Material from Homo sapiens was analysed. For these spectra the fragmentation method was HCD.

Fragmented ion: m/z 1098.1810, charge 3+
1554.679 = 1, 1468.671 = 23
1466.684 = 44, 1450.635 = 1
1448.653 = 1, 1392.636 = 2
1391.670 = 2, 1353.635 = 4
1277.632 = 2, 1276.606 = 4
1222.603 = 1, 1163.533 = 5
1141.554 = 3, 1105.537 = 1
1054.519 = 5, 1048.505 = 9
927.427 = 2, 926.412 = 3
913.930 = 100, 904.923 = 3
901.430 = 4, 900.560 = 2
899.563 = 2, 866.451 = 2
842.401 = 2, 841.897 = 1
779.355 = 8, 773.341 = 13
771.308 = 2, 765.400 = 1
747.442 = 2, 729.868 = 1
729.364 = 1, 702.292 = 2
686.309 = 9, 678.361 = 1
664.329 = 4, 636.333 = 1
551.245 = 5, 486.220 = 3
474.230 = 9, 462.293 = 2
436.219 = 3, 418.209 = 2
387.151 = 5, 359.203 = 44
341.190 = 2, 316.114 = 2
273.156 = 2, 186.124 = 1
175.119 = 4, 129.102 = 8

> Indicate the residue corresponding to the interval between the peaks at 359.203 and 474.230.
The gap comes to 115.027. The residue that fits is aspartate (D), residue mass 115.027.

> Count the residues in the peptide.
A total of 29 residues.

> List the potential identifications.
(carb)-VIGMDVAASEFFRSGKYDLDFKSPDDPSR - 0.90

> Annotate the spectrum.
| m/z | ion |
|---|---|
| 175.119 | y1 |
| 359.203 | y3 |
| 474.230 | y4 |
| 686.309 | y6 |
| 773.341 | y7 |
| 901.430 | y8 |
| 1048.505 | y9 |
| 1276.606 | y11 |
| 1391.670 | y12 |
| 1554.679 | y13 |
| 841.897 | y14²⁺ |
| 913.930 | y16²⁺ |
| 729.364 | b7 |
| 1163.533 | b11 |
| 1466.684 | b13 |
| 341.190 | y3-H2O |
| 904.923 | y16-H2O²⁺ |
| 186.124 | GK internal |
| 273.156 | SGK internal |
| 436.219 | SGKY internal |
| 842.401 | y14²⁺+i |

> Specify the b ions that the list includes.
b7, b11 and b13.

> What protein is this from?
Alpha-enolase (ENO1, P06733), residues 241 to 269.

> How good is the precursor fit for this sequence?
Calculated m/z: 1098.1908; error: -8.9 ppm.